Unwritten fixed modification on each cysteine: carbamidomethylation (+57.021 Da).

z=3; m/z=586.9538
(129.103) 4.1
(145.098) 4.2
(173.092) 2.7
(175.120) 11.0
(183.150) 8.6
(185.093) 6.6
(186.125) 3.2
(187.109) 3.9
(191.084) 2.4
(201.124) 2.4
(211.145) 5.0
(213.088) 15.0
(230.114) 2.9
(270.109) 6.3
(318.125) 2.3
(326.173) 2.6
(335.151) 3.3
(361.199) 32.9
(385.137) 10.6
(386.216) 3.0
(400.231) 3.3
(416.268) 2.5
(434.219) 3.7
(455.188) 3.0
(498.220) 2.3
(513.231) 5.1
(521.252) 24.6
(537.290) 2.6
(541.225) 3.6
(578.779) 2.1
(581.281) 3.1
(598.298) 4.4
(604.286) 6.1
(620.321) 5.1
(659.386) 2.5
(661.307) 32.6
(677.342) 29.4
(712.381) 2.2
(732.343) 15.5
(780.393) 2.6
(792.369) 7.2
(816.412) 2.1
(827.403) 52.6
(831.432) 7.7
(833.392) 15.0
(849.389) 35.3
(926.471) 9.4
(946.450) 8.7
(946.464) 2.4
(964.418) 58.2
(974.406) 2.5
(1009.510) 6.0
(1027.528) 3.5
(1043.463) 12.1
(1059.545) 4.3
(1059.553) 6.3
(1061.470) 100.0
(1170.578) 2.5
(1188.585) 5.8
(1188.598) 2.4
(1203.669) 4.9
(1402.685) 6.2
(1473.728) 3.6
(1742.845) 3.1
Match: TQRPAGTDVTAGGADWR
Est. probability: 99%
Could also be: none found
Modified residues: none; Elemental formula: C73H115N25O26; Monoisotopic mass: 1757.8445 Da; Backbone bonds with an ion: 10 of 16; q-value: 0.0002; Organism: Streptomyces rimosus; Observed mass: 1757.840 Da
Marked peaks: 827.403 b8; 361.199 y2; 661.307 y6; 732.343 y7; 213.088 b2-NH3; 833.392 y8; 175.120 y1; 926.471 b9; 604.286 y5; 1009.510 b10-H2O; 1027.528 b10; 581.281 precursor-NH3³⁺; 386.216 b3; 230.114 b2; 712.381 b7

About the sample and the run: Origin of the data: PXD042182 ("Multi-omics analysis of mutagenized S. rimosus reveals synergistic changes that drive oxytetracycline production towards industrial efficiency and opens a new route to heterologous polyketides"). The sample was prepared from Streptomyces rimosus subsp. rimosus. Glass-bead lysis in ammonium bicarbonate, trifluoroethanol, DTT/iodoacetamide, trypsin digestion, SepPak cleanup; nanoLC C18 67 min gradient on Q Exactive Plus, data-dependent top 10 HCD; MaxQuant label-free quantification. Sample conditions: material: cells. Peptides were produced with trypsin as the protease. Fragments with a clear isotope pattern were recalculated as singly charged ions.